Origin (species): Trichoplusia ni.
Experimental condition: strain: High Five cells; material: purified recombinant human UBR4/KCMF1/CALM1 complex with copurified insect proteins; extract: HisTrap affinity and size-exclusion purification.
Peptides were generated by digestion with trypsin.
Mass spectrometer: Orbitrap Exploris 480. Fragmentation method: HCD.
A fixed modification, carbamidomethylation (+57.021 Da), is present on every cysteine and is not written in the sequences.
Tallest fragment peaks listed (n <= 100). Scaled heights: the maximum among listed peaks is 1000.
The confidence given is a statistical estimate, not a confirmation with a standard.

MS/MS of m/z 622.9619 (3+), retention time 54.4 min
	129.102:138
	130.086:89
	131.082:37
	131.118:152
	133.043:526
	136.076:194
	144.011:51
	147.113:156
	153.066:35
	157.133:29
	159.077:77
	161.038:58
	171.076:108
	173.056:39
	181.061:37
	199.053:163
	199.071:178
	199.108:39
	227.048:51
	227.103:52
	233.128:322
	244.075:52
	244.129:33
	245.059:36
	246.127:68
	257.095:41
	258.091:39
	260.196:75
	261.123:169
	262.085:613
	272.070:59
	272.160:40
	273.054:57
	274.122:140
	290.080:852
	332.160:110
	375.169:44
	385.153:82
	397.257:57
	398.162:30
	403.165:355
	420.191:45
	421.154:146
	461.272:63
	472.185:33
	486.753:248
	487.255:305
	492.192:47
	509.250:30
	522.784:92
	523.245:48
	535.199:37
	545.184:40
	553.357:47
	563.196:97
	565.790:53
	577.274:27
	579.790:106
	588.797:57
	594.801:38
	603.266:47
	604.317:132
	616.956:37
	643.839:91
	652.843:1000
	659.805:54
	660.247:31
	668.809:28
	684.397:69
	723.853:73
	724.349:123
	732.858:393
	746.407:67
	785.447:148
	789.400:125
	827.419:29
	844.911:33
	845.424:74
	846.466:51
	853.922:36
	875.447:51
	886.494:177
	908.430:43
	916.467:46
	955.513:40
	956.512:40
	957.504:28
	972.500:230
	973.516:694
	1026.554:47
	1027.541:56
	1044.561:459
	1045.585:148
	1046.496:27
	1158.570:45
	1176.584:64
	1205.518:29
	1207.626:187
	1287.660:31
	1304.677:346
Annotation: y1 +K at 147.113; y2 +L at 260.196; y3 +H at 397.257; y4 +R at 553.357; y5 +M at 684.397; y6 +T at 785.447; y7 +T at 886.494; y8 +S at 973.516; y9 +A at 1044.561; y9 2+ at 522.784; y10 +Y at 1207.626; y10 2+ at 604.317; y11 +P at 1304.677; y11 2+ at 652.843; y12 2+ +C at 732.858; y13 2+ +L at 789.400; y14 2+ +E at 853.922; b2 +CE at 290.080; b3 +L at 403.165; b4 +C at 563.196; b5 +P at 660.247; y1-H2O at 129.102; y1-NH3 at 130.086; y8-H2O at 955.513; y9-H2O at 1026.554; y9-NH3 at 1027.541; y11-NH3 at 1287.660; y11-H2O 2+ at 643.839; y12-H2O 2+ at 723.853; y12-NH3 2+ at 724.349; y14-H2O 2+ at 844.911; b2-H2O at 272.070; b3-H2O at 385.153; b4-H2O at 545.184; a1 at 133.043; a2 at 262.085; a3 at 375.169; a4 at 535.199; precursor-H2O 3+ at 616.956; internal AS-CO at 131.082; internal AS at 159.077; internal PY-CO at 233.128; internal LC-CO at 246.127; internal CP at 258.091; internal PY at 261.123; internal LC at 274.122; internal PYA at 332.160; internal CPY at 421.154; internal CPYA at 492.192; immonium Y at 136.076; y8-H2O isotope at 956.512
ID: CELCPYASTTMRHLK, probability 99%
PTMs: only the fixed ones
Calculated mass: 1865.8586 Da
Error: +2.8 ppm
Bond coverage: 14 of 14
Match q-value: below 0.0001
Neutral mass: 1865.864 Da
Residues the ladder does not order: none